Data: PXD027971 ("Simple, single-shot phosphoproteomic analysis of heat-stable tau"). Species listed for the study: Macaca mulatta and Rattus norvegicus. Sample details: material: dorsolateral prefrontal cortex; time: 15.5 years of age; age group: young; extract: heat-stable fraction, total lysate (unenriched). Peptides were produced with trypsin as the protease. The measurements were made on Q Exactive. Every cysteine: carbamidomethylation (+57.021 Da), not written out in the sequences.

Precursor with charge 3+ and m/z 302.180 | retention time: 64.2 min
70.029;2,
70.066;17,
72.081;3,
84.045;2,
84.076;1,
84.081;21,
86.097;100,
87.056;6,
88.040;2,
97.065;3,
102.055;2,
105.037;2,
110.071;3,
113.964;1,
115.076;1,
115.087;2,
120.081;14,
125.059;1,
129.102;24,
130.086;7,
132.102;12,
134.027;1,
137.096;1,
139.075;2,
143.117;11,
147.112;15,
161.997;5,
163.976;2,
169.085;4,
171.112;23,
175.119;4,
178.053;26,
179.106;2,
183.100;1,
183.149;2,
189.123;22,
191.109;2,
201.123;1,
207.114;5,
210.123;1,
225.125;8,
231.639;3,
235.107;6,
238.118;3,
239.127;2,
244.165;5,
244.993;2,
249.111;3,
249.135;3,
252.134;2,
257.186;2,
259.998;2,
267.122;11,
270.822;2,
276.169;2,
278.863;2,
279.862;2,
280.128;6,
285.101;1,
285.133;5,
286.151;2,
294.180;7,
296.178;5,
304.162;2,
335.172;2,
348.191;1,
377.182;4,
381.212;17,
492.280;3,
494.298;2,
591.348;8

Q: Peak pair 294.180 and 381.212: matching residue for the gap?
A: For a gap of 87.032, the match is serine (S), with residue mass 87.032.

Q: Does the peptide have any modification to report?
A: No, none.

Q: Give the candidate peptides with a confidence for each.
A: NAKPLSFK - firm, 99%

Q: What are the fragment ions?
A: [(147.112, "y1"), (294.180, "y2"), (381.212, "y3"), (191.109, "y3++"), (494.298, "y4"), (591.348, "y5"), (296.178, "y5++"), (129.102, "y1-H2O"), (130.086, "y1-NH3"), (276.169, "y2-H2O"), (87.056, "a1"), (201.123, "internal LS"), (207.114, "internal SF-CO"), (235.107, "internal SF"), (348.191, "internal LSF"), (70.066, "immonium P"), (84.081, "immonium K-NH3"), (86.097, "immonium L/I"), (120.081, "immonium F")]